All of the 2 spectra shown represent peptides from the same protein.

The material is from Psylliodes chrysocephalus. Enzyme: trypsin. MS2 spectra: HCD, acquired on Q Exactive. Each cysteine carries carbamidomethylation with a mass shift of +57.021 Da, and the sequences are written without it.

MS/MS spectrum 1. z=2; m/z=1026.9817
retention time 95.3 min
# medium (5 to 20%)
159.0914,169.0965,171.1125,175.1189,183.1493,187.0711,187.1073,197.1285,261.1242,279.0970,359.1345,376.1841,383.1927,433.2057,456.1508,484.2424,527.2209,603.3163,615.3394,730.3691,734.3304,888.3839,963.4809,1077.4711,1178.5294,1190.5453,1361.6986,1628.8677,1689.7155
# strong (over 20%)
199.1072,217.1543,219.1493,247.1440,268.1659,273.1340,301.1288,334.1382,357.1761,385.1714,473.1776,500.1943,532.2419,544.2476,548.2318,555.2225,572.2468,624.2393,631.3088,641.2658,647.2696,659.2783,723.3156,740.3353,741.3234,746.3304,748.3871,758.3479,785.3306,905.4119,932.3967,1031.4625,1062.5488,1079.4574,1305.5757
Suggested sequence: NWGDVSVFGDLDPTGEFVV
Chance of being right: 99%
Marked peaks: 217.1543 (y2), 748.3871 (y7), 301.1288 (b2), 473.1776 (b4), 572.2468 (b5), 659.2783 (b6), 758.3479 (b7), 905.4119 (b8), 1077.4711 (b10), 1190.5453 (b11), 1305.5757 (b12), 730.3691 (y7-H2O), 456.1508 (b4-NH3), 555.2225 (b5-NH3), 641.2658 (b6-H2O), 740.3353 (b7-H2O), 741.3234 (b7-NH3), 888.3839 (b8-NH3), 273.1340 (a2), 544.2476 (a5), 334.1382 (internal-GEF), 359.1345 (internal-WGD), 376.1841 (internal-EFV), 385.1714 (internal-PTGE), 433.2057 (internal-FGDL), 532.2419 (internal-PTGEF), 631.3088 (internal-PTGEFV), 159.0914 (imm W)

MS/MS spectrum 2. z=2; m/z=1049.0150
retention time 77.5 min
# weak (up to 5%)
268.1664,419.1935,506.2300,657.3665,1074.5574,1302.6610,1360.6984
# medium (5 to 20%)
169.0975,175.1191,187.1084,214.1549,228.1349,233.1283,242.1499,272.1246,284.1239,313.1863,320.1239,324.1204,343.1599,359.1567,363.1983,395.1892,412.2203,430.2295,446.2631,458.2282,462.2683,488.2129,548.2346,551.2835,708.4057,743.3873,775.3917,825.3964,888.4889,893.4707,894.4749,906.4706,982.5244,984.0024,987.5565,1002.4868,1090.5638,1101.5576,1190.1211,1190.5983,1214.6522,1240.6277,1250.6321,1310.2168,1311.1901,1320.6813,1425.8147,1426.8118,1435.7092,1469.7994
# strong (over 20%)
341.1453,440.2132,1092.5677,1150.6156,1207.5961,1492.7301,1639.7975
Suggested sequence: GDVSVFGDLDPTGEFVVSTR
Chance of being right: 99%
Marked peaks: 175.1191 (y1), 363.1983 (y3), 462.2683 (y4), 708.4057 (y6), 894.4749 (y8), 1092.5677 (y10), 1207.5961 (y11), 1320.6813 (y12), 1435.7092 (y13), 1492.7301 (y14), 1639.7975 (y15), 272.1246 (b3), 359.1567 (b4), 458.2282 (b5), 1074.5574 (y10-H2O), 1302.6610 (y12-H2O), 341.1453 (b4-H2O), 440.2132 (b5-H2O), 430.2295 (a5), 169.0975 (internal-VS-H2O), 187.1084 (internal-VS), 320.1239 (internal-FGD), 419.1935 (internal-VFGD)

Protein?
arginine kinase (PSYICH_LOCUS4145, A0A9P0CNS8).

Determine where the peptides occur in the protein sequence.
NWGDVSVFGDLDPTGEFVV (103-121), GDVSVFGDLDPTGEFVVSTR (105-124).

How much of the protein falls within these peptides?
22 of the 356 residues, or 6%.